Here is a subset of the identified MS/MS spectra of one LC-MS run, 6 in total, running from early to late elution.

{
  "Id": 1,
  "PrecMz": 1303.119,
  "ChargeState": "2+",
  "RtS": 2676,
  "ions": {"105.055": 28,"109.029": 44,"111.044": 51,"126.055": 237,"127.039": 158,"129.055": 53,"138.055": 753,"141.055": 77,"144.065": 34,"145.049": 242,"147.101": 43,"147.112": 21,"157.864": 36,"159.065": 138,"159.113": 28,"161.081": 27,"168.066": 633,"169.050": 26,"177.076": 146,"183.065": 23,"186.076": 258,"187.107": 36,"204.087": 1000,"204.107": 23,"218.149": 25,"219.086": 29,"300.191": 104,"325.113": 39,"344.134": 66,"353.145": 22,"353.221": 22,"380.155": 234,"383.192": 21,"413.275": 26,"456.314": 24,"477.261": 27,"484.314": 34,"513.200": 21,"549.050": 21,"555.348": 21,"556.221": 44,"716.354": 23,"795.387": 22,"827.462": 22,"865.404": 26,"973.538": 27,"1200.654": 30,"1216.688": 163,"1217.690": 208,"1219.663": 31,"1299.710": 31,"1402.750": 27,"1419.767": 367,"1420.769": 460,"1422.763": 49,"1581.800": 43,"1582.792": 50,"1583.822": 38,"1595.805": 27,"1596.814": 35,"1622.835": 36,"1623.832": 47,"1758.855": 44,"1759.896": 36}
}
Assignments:
147.112 y1 +K
218.149 y2 +A
477.261 y5 +STA
187.107 b2 +SV
300.191 b3 +I
413.275 b4 +I
484.314 b5 +A
555.348 b6 +A
827.462 b9 +ANS
716.354 y8-17
159.113 a2
456.314 a5
138.055 oxonium HexNAc fragment
144.065 oxonium HexNAc fragment
168.066 oxonium HexNAc-2H2O
186.076 oxonium HexNAc-H2O
204.087 oxonium HexNAc
1216.688 Y0
1419.767 Y1
1622.835 Y2
1217.690 Y0 M+1
1420.769 Y1 M+1
1623.832 Y2 M+1
Suggested sequence: SVIIAAANSTAAK, glycosylated (about 1388 Da of glycan, composition uncertain), taking the precursor as the M+1 isotope peak 0.90
Neutral mass: 2604.223 Da

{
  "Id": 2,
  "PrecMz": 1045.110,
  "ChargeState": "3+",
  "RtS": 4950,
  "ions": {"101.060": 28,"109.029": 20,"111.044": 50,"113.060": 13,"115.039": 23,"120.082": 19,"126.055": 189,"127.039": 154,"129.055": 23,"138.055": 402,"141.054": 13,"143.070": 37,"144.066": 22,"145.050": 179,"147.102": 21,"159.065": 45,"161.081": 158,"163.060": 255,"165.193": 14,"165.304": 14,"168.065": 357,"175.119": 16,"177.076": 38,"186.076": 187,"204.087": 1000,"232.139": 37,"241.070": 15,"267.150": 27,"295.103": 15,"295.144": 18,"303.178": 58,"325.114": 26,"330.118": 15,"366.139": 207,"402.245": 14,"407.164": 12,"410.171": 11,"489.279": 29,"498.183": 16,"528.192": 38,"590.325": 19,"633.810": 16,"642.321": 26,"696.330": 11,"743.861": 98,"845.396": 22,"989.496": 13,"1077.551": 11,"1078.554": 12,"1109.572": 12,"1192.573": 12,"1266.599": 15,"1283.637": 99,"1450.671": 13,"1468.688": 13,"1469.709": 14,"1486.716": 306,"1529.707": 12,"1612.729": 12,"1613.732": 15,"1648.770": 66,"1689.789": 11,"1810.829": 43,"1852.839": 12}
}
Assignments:
175.119 y1 +R
232.139 y2 +G
303.178 y3 +A
402.245 y4 +V
489.279 y5 +S
590.325 y6 +T
989.496 y10
295.144 b2 +FF
410.171 b3 +D
267.150 a2
138.055 oxonium HexNAc fragment
144.066 oxonium HexNAc fragment
168.065 oxonium HexNAc-2H2O
186.076 oxonium HexNAc-H2O
204.087 oxonium HexNAc
366.139 oxonium HexHexNAc
528.192 oxonium Hex2HexNAc
642.321 Y0^2
743.861 Y1^2
845.396 Y2^2
1283.637 Y0
1486.716 Y1
1689.789 Y2
120.082 imm(F)
Suggested sequence: FFDGLNTSVAGR with an N-glycan of about 1849 Da, composition not settled, taking the precursor as the M+1 isotope peak 0.90
Neutral mass: 3132.308 Da

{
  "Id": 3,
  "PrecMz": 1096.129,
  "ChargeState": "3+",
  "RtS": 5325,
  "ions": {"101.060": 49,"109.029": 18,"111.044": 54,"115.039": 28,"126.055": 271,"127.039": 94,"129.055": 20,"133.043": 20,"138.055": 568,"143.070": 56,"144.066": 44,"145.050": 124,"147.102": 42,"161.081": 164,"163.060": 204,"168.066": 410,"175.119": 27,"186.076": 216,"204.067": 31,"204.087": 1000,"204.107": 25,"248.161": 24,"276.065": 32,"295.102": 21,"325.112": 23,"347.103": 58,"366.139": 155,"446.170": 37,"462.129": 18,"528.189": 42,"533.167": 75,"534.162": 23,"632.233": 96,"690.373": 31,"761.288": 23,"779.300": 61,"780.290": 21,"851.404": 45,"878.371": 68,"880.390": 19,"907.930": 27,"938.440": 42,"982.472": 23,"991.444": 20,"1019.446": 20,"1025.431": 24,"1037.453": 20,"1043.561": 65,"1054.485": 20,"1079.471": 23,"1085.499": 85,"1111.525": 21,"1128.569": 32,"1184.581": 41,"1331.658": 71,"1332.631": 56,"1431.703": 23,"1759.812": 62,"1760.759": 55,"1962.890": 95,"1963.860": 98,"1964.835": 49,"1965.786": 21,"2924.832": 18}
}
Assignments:
248.161 y2 +TK
1128.569 y11
347.103 b3 +ADC[Carbamidomethyl]
462.129 b4 +D
533.167 b5 +A
632.233 b6 +V
779.300 b7 +F
878.371 b8 +V
1025.431 b9 +F
761.288 b7-18
138.055 oxonium HexNAc fragment
144.066 oxonium HexNAc fragment
168.066 oxonium HexNAc-2H2O
186.076 oxonium HexNAc-H2O
204.087 oxonium HexNAc
366.139 oxonium HexHexNAc
528.189 oxonium Hex2HexNAc
1759.812 Y0
1962.890 Y1
276.065 int. DC[Carbamidomethyl]
446.170 int. C[Carbamidomethyl]DAV
133.043 imm(C(cam))
Suggested sequence: ADC[Carbamidomethyl]DAVFVFSGAGNTTK with an N-glycan of about 1525 Da, composition not settled, taking the precursor as the M+2 isotope peak 0.90
Neutral mass: 3285.365 Da

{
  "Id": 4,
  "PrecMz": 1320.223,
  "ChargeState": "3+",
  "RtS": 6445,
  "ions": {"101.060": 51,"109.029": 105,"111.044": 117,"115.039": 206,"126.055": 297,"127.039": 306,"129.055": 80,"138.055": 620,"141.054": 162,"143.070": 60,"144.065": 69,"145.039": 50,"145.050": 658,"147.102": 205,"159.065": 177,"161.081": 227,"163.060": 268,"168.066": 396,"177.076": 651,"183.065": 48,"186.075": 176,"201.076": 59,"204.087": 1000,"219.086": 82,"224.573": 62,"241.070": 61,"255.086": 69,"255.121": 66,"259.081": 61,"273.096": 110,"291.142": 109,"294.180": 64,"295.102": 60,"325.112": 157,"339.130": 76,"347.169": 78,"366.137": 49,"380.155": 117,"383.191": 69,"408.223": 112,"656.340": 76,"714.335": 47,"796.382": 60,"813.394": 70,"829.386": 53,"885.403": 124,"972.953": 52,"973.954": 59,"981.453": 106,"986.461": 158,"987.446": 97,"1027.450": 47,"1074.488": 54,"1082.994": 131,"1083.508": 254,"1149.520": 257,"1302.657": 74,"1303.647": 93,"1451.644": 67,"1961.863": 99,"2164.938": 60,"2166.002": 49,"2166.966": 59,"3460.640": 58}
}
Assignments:
294.180 y2 +FK
408.223 y3 +N
656.340 y5 +TF
885.403 y8 +GGD
986.461 y9 +T
1149.520 y10 +Y
714.335 b7
813.394 b8 +V
796.382 b8-17
138.055 oxonium HexNAc fragment
144.065 oxonium HexNAc fragment
168.066 oxonium HexNAc-2H2O
186.075 oxonium HexNAc-H2O
204.087 oxonium HexNAc
366.137 oxonium HexHexNAc
981.453 Y0^2
1082.994 Y1^2
Suggested sequence: LLGNNSDVYTGGDTFNFK, glycosylated (about 1997 Da of glycan, composition uncertain) 0.90
Neutral mass: 3957.647 Da

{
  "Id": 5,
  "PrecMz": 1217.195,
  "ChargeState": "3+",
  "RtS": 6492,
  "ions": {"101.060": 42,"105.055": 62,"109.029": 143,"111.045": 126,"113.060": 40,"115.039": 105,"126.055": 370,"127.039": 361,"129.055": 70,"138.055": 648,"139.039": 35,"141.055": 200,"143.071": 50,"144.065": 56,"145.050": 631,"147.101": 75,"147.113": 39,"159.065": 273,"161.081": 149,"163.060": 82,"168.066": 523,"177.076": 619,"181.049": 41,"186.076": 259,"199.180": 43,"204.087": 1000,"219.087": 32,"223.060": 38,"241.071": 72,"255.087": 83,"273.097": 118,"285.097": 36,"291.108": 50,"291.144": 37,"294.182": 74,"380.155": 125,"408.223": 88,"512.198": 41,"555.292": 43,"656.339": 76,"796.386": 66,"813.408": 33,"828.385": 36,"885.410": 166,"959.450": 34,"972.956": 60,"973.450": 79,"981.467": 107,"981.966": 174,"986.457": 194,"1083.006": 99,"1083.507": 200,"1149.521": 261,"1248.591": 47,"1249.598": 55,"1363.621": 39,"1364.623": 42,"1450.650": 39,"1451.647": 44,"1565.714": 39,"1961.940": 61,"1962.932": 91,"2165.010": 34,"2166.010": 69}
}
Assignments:
147.113 y1 +K
294.182 y2 +F
408.223 y3 +N
555.292 y4 +F
656.339 y5 +T
828.385 y7 +GD
986.457 y9 +AS
1149.521 y10 +Y
1248.591 y11 +V
1363.621 y12 +D
1565.714 y14 +TT
199.180 a2
138.055 oxonium HexNAc fragment
144.065 oxonium HexNAc fragment
168.066 oxonium HexNAc-2H2O
186.076 oxonium HexNAc-H2O
204.087 oxonium HexNAc
512.198 oxonium HexHexNAcFuc
981.966 Y0^2
1083.507 Y1^2
1962.932 Y0
2166.010 Y1
1249.598 y11 M+1
1364.623 y12 M+1
Suggested sequence: LLGNTTDVYASGDTFNFK plus an N-glycan near 1687 Da; its composition is open 0.90
Neutral mass: 3648.563 Da

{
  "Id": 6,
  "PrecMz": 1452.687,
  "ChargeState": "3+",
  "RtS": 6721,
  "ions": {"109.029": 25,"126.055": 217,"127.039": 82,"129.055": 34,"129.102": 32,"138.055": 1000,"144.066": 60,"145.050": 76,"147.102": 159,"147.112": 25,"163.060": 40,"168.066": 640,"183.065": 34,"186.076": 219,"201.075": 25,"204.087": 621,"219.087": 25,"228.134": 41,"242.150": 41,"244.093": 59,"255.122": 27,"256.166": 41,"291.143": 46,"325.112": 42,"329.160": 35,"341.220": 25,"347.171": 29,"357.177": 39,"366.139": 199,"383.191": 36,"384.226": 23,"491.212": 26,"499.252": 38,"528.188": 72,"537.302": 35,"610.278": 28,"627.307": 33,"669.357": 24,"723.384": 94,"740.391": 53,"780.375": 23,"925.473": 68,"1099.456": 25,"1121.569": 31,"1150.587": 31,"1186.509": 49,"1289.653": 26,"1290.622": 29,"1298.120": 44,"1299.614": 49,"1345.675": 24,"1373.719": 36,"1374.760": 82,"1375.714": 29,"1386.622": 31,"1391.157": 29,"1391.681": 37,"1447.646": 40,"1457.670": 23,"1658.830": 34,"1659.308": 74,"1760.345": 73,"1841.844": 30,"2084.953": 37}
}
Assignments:
147.112 y1 +K
537.302 y4 +YQV
723.384 y5 +W
1186.509 y9
1299.614 y10 +I
1386.622 y11 +S
1457.670 y12 +A
1345.675 y24^2
256.166 b3 +AAL
384.226 b4 +Q
499.252 b5 +D
627.307 b6 +Q
740.391 b7 +L
925.473 b9 +GQ
129.102 y1-18
610.278 b6-17
780.375 b8-17
138.055 oxonium HexNAc fragment
144.066 oxonium HexNAc fragment
168.066 oxonium HexNAc-2H2O
186.076 oxonium HexNAc-H2O
204.087 oxonium HexNAc
366.139 oxonium HexHexNAc
528.188 oxonium Hex2HexNAc
1658.830 Y0^2
1760.345 Y1^2
228.134 int. QV
242.150 int. LQ
244.093 int. QD
357.177 int. LQD
Suggested sequence: AALQDQLGQPVSVKPNVNASISC[Carbamidomethyl]TDWYQVK carrying about 1038 Da of N-glycan of unsettled composition, taking the precursor as the M+1 isotope peak 0.90
Neutral mass: 4355.039 Da

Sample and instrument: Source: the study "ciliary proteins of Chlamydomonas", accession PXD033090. Sampled organism(s): Chlamydomonas reinhardtii. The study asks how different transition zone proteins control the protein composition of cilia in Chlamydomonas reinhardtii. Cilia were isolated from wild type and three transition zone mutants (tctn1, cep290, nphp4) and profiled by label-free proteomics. Protease for the digest: trypsin. MS instrument: Q Exactive HF | fragmentation: HCD.